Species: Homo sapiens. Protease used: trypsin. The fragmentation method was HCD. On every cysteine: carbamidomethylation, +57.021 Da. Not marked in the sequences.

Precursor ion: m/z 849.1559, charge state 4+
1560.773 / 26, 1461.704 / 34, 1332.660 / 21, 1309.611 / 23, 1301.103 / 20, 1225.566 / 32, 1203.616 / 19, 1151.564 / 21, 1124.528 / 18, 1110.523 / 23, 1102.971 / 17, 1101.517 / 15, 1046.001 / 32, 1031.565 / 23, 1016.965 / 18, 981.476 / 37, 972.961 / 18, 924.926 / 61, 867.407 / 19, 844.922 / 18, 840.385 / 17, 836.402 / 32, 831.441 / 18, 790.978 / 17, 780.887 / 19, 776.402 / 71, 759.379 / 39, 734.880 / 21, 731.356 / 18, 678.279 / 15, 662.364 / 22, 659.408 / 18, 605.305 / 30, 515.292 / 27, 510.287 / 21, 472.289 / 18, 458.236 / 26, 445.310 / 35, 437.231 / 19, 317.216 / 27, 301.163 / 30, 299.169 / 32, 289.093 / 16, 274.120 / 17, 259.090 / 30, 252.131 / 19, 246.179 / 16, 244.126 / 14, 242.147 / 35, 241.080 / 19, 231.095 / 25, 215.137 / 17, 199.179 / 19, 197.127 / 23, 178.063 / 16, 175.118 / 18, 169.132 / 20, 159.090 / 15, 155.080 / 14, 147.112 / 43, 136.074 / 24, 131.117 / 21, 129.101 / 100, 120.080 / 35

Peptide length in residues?
A total of 29 residues.

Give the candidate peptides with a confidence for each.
{"[+43.0058]-KFPVFNPATEEELCQVEEGDKEDVDKAVK": 0.99}

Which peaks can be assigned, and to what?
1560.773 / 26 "y14", 1461.704 / 34 "y13", 1332.660 / 21 "y12", 1309.611 / 23 "y23 2+", 1301.103 / 20 "y23-NH3 2+", 1225.566 / 32 "y21 2+", 1203.616 / 19 "y11", 1151.564 / 21 "n/a", 1124.528 / 18 "b19 2+", 1110.523 / 23 "y19 2+", 1102.971 / 17 "n/a", 1101.517 / 15 "y19-H2O 2+", 1046.001 / 32 "y18 2+", 1031.565 / 23 "y9", 1016.965 / 18 "n/a", 981.476 / 37 "y17 2+", 972.961 / 18 "y17-NH3 2+", 924.926 / 61 "y16 2+", 867.407 / 19 "n/a", 844.922 / 18 "y15 2+", 840.385 / 17 "n/a", 836.402 / 32 "y15-NH3 2+", 831.441 / 18 "n/a", 790.978 / 17 "n/a", 780.887 / 19 "y14 2+", 776.402 / 71 "b6", 759.379 / 39 "b6-NH3", 734.880 / 21 "n/a", 731.356 / 18 "y13 2+", 678.279 / 15 "n/a", 662.364 / 22 "b5", 659.408 / 18 "y6", 605.305 / 30 "n/a", 515.292 / 27 "b4", 510.287 / 21 "n/a", 472.289 / 18 "n/a", 458.236 / 26 "internal PVFN", 445.310 / 35 "y4", 437.231 / 19 "b7 2+", 317.216 / 27 "y3", 301.163 / 30 "b2-H2O", 299.169 / 32 "n/a", 289.093 / 16 "internal CQ", 274.120 / 17 "internal LC", 259.090 / 30 "internal EE", 252.131 / 19 "n/a", 246.179 / 16 "y2", 244.126 / 14 "internal DK", 242.147 / 35 "n/a", 241.080 / 19 "internal EE-H2O", 231.095 / 25 "internal TE", 215.137 / 17 "n/a", 199.179 / 19 "n/a", 197.127 / 23 "internal PV", 178.063 / 16 "n/a", 175.118 / 18 "n/a", 169.132 / 20 "internal PV-CO", 159.090 / 15 "n/a", 155.080 / 14 "n/a", 147.112 / 43 "y1", 136.074 / 24 "n/a", 131.117 / 21 "n/a", 129.101 / 100 "y1-H2O", 120.080 / 35 "imm(F)"

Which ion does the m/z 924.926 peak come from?
The peak at m/z 924.926 belongs to y16 2+, i.e. the last 16 residues (CQVEEGDKEDVDKAVK), charge 2+.

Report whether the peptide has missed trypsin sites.
3, on the C-terminal side of K1, K21 and K26.

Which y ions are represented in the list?
y1, y2, y3, y4, y6, y9, y11, y12, y13, y14, y15, y16, y17, y18, y19, y21 and y23.